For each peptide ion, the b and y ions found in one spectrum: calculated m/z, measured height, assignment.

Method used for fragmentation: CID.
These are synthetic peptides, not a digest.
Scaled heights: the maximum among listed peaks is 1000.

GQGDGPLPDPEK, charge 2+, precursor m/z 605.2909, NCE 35
[186.087,111] b2
[243.109,27] b3
[276.155,15] y2
[358.136,145] b4
[373.208,848] y3
[398.216,61] y7^2+
[415.157,52] b5
[426.727,10] y8^2+
[484.240,7] y9^2+
[488.235,55] y4
[512.210,17] b6
[512.751,105] y10^2+
[576.780,22] y11^2+
[585.288,1000] y5
[625.294,216] b7
[698.372,26] y6
[722.347,21] b8
[795.425,289] y7
[837.374,704] b9
[852.446,509] y8
[934.427,7] b10
[967.473,115] y9
[1024.495,698] y10
[1063.469,92] b11

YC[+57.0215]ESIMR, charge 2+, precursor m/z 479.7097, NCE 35
[175.119,26] y1
[306.159,69] y2
[318.163,1] y5^2+
[324.101,328] b2
[398.178,89] y6^2+
[419.243,52] y3
[453.144,91] b3
[506.276,248] y4
[540.176,18] b4
[635.318,1000] y5
[653.260,15] b5
[784.300,10] b6
[795.349,130] y6

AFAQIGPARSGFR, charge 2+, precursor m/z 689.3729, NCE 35
[219.113,648] b2
[290.150,449] b3
[322.187,77] y2
[347.193,296] y6^2+
[379.209,167] y3
[395.720,149] y7^2+
[418.208,552] b4
[424.230,297] y8^2+
[466.241,732] y4
[480.772,314] y9^2+
[500.272,135] b10^2+
[531.293,227] b5
[544.802,274] y10^2+
[580.320,855] y11^2+
[588.314,188] b6
[602.317,41] b12^2+
[622.342,111] y5
[653.854,228] y12^2+
[685.367,2] b7
[693.379,14] y6
[756.404,75] b8
[790.432,264] y7
[847.453,692] y8
[912.505,462] b9
[960.537,221] y9
[999.537,124] b10
[1056.558,136] b11
[1088.596,54] y10
[1159.633,67] y11
[1203.627,1000] b12